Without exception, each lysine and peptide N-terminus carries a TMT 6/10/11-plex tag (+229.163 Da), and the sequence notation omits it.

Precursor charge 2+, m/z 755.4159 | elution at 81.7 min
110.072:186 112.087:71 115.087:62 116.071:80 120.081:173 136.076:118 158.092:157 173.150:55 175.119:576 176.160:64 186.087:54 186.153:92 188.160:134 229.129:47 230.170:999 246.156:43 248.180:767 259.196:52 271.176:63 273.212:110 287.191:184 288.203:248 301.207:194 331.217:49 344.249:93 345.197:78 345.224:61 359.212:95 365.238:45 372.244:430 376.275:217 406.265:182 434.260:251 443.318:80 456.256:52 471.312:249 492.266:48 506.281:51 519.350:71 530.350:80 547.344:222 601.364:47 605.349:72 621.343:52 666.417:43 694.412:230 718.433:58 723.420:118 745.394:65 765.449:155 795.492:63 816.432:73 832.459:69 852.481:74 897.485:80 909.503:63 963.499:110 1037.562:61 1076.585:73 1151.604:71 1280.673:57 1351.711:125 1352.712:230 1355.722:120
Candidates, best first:
1) GFLFASGQNLAR (prob. 99%)
PTMs: only the fixed ones | Chemical formula: C66[13C]4H109N18[15N]O18 | Monoisotopic mass: 1508.8303 Da | Order not shown by the fragments: none
Peaks accounted for: 175.119 -> y1 | 246.156 -> y2 | 745.394 -> y7 | 816.432 -> y8 | 963.499 -> y9 | 1076.585 -> y10 | 287.191 -> b1 | 434.260 -> b2 | 547.344 -> b3 | 694.412 -> b4 | 765.449 -> b5 | 852.481 -> b6 | 909.503 -> b7 | 1037.562 -> b8 | 1151.604 -> b9 | 158.092 -> y1-NH3 | 229.129 -> y2-NH3 | 456.256 -> y4-NH3 | 259.196 -> a1 | 406.265 -> a2 | 519.350 -> a3 | 666.417 -> a4 | 112.087 -> immonium R-NH3 | 120.081 -> immonium F | 230.170 -> tag ion

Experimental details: Derived from Equus caballus. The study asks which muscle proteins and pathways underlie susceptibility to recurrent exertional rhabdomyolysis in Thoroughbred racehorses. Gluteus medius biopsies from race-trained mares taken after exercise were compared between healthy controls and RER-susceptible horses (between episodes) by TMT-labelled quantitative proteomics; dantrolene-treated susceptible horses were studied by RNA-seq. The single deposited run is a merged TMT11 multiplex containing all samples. Recorded for this sample: strain: Thoroughbred; material: gluteus medius muscle; mixed groups: 5 RER-susceptible and 5 control horses in one TMT11 multiplex. Proteins were subjected to digestion with trypsin. These spectra were measured on Q Exactive HF.